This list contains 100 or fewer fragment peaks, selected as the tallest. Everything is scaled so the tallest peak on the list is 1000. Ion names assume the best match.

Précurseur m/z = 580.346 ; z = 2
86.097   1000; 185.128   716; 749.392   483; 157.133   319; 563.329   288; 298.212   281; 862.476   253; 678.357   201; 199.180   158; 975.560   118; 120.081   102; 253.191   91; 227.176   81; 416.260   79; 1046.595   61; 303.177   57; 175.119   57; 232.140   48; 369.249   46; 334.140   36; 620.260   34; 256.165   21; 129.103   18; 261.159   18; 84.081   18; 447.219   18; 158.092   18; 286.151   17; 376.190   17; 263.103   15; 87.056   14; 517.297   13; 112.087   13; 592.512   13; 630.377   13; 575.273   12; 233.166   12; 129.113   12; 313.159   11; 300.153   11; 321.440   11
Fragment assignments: 86.097 [imm L/I] | 112.087 [imm R-NH3] | 120.081 [imm F] | 129.113 [imm R] | 157.133 [a2] | 158.092 [y1-NH3] | 175.119 [y1] | 185.128 [b2] | 199.180 [internal LL-CO] | 227.176 [internal LL] | 232.140 [y2] | 233.166 [internal FL-CO] | 261.159 [internal FL] | 263.103 [internal DF] | 286.151 [y3-NH3] | 298.212 [b3] | 300.153 [internal LAD] | 303.177 [y3] | 334.140 [internal ADF] | 369.249 [internal ALLA] | 416.260 [y4] | 447.219 [internal LADF] | 563.329 [y5] | 678.357 [y6] | 749.392 [y7] | 862.476 [y8] | 975.560 [y9] | 1046.595 [y10]
Leading candidate: IALLADFLAGR (0.99)
Mods: none
Molecular formula: C54H90N14O14
Monoisotopic mass: 1158.6761 Da
Residues the ladder does not order: none

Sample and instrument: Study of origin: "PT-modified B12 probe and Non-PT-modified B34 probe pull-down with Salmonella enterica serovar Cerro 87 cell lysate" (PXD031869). Species of origin: Salmonella enterica subsp. enterica serovar Cerro. Sample conditions: strain: Cerro 87; material: cell lysate pull-down; medium: LB; treatment: PT-modified DNA probe B12 pull-down. Proteins were digested with trypsin. MS used: Q Exactive.